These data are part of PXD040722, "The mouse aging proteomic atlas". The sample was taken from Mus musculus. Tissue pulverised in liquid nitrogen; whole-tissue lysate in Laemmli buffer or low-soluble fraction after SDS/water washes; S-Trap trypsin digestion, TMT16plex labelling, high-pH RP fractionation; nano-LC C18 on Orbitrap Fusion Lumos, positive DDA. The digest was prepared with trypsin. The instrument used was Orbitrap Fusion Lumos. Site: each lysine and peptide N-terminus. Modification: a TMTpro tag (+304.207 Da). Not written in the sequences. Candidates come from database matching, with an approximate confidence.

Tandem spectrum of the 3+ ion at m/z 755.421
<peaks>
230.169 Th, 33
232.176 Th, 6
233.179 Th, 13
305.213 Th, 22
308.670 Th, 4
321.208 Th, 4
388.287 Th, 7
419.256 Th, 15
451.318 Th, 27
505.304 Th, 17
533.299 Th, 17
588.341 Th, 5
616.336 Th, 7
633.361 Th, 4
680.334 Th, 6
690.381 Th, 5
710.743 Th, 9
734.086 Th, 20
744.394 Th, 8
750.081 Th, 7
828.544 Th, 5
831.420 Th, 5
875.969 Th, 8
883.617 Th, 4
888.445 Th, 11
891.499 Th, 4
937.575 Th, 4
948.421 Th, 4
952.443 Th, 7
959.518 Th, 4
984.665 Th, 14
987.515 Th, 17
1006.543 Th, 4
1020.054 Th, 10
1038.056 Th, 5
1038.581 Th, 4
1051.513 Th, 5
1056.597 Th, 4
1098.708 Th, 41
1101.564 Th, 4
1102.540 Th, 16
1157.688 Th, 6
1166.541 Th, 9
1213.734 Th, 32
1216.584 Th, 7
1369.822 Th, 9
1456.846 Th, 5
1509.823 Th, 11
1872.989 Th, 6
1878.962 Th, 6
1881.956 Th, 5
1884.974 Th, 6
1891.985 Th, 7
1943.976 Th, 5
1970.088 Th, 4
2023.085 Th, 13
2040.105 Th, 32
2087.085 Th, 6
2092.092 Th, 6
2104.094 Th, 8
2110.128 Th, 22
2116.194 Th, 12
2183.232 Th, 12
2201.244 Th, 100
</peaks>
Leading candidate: NNM[Oxidation]QSGVN[Deamidated]NTKK
Confidence in the match: 98%
Not ruled out: none close
Chemical formula: C76[13C]21H165N21[15N]6O31S
Monoisotopic mass: 2263.2412 Da
Share of listed intensity explained: 43%
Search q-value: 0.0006
From protein: NADH dehydrogenase [ubiquinone] iron-sulfur protein 4, mitochondrial (Ndufs4, Q9CXZ1)
Protein positions: 85-96
Protein's organism: Mus musculus
Observed mass: 2263.241 Da
Stretches of unproven order: none
Identified fragments: y1 +K = 451.318 | y2 +K = 883.617 | y3 +T = 984.665 | y4 +N = 1098.708 | y5 +N[Deamidated] = 1213.734 | y7 +GV = 1369.822 | y8 +S = 1456.846 | b1 +N = 419.256 | b2 +N = 533.299 | b3 +M[Oxidation] = 680.334 | b6 +QSG = 952.443 | b7 +V = 1051.513 | b8 +N[Deamidated] = 1166.541 | b3-CH4SO = 616.336 | b4-CH4SO = 744.394 | b5-CH4SO = 831.420 | b6-CH4SO = 888.445 | b7-CH4SO = 987.515 | b8-CH4SO = 1102.540 | b9-CH4SO = 1216.584 | a2 = 505.304 | precursor-CH4SO+++ = 734.086 | intact tag = 305.213